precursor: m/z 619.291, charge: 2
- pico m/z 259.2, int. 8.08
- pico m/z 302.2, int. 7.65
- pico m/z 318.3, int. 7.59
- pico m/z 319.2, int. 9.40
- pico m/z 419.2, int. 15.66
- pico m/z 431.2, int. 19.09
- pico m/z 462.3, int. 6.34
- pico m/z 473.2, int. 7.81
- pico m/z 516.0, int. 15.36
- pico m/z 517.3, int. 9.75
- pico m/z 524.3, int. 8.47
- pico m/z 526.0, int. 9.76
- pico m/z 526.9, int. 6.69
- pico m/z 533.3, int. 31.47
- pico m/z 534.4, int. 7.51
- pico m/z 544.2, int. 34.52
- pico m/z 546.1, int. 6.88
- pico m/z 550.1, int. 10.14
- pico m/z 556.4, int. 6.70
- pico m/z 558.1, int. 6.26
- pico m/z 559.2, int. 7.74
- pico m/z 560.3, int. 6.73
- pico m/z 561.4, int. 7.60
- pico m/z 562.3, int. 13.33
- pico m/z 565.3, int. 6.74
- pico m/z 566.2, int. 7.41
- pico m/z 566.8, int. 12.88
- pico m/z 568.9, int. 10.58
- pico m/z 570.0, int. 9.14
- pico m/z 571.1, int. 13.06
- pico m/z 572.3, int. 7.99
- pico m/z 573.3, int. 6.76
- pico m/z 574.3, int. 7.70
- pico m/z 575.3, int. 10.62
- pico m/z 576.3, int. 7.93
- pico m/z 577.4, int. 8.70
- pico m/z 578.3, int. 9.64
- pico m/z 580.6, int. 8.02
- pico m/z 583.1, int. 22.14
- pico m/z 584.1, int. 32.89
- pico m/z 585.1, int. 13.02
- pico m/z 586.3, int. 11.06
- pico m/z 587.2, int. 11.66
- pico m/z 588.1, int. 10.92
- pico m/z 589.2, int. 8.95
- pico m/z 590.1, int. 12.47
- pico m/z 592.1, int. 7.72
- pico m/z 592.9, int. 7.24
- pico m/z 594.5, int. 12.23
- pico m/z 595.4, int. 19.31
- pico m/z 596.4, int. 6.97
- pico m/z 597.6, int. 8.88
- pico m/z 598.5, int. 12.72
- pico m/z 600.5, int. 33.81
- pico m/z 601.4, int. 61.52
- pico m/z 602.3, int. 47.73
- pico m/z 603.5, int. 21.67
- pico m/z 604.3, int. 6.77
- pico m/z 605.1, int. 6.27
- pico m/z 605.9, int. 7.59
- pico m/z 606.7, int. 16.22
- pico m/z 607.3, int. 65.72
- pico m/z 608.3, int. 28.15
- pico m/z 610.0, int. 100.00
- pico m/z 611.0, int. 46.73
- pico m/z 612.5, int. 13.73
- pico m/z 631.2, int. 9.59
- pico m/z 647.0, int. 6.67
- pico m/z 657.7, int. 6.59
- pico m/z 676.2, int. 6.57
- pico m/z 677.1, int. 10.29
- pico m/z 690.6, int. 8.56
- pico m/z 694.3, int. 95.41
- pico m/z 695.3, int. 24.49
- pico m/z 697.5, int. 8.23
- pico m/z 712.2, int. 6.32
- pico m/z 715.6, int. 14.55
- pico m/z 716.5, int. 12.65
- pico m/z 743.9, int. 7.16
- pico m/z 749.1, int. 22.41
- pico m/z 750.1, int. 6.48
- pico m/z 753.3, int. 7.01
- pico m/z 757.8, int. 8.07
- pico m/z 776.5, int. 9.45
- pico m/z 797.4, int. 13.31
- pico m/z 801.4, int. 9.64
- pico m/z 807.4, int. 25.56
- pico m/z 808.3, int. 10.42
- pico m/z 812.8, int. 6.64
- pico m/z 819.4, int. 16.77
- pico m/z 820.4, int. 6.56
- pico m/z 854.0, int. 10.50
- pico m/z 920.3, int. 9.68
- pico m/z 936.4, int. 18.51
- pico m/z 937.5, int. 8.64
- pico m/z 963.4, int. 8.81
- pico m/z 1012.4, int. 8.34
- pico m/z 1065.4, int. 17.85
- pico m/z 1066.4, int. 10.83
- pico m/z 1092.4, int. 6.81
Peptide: TAEEISGMTGNK
Assignment confidence: confident
Chemical formula: C49H84N14O21S
Calculated mass: 1236.5656 Da
Share of listed intensity explained: 39%
Residues the ladder does not order: G7-M8, G10-K12
Interpreted peaks: 302.2 = b3, 318.3 = y3, 419.2 = y4, 431.2 = b4, 533.3 = y10++, 544.2 = b5, 568.9 = y11++, 607.3 = y6, 608.3 = y6 M+1, 610.0 = p-H2O++, 631.2 = b6, 694.3 = y7, 695.3 = y7 M+1, 801.4 = b8-H2O, 807.4 = y8, 808.3 = y8 M+1, 819.4 = b8, 820.4 = b8 M+1, 920.3 = b9, 936.4 = y9, 937.5 = y9 M+1, 1065.4 = y10, 1066.4 = y10 M+1

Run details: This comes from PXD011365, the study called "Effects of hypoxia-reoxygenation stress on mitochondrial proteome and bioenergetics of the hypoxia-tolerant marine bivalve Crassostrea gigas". The specimen is from Magallana gigas. Experimental condition: material: gill mitochondria; extract: phosphoprotein-enriched mitochondrial proteins. The protein sample was treated with trypsin for digestion. Fragments were measured at unit resolution, so match them within 0.5 m/z.